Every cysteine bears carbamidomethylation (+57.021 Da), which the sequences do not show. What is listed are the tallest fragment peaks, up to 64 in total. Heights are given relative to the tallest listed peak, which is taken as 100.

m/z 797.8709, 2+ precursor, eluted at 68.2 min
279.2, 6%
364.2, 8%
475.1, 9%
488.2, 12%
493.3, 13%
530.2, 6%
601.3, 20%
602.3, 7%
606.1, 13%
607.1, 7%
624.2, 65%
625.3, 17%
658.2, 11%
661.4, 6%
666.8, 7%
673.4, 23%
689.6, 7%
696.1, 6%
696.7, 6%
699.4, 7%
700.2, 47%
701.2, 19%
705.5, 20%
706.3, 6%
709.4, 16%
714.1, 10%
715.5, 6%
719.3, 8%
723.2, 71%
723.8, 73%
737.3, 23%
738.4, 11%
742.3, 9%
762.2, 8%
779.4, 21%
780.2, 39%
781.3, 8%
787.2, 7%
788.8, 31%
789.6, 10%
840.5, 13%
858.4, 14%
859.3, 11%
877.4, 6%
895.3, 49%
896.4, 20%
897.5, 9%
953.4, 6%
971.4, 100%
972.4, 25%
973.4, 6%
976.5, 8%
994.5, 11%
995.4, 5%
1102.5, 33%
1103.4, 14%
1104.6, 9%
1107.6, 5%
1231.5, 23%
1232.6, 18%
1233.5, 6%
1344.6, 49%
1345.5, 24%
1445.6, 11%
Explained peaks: 364.2: y3 +LTM; 493.3: y4 +E; 624.2: y5 +M; 737.3: y6 +I; 895.3: y8 +SA; 994.5: y9 +V; 1107.6: y10 +I; 488.2: b5; 601.3: b6 +I; 700.2: b7 +V; 787.2: b8 +S; 858.4: b9 +A; 971.4: b10 +I; 1102.5: b11 +M; 1231.5: b12 +E; 1344.6: b13 +L; 1445.6: b14 +T; 475.1: y4-H2O; 719.3: y6-H2O; 877.4: y8-H2O; 976.5: y9-H2O; 953.4: b10-H2O; 788.8: precursor-H2O++; 602.3: b6 isotope; 625.3: y5 isotope; 701.2: b7 isotope; 738.4: y6 isotope; 896.4: y8 isotope; 972.4: b10 isotope; 995.4: y9 isotope; 1103.4: b11 isotope; 1232.6: b12 isotope; 1345.5: b13 isotope
Best hit: N[Deamidated]AEGDIVSAIMELTM
Confidence in the match: 90%
Molecular formula: C66H111N15O26S2 | Calculated monoisotopic mass: 1593.7266 Da | Error: +0.4 ppm | Bonds covered: 10 of 14 | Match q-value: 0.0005 | Taxon: Chlamydomonas reinhardtii

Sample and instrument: Species: Chlamydomonas reinhardtii. Digestion enzyme: trypsin. The technique used to fragment the peptides was CID. Expect fragment mass errors of up to 0.5 m/z.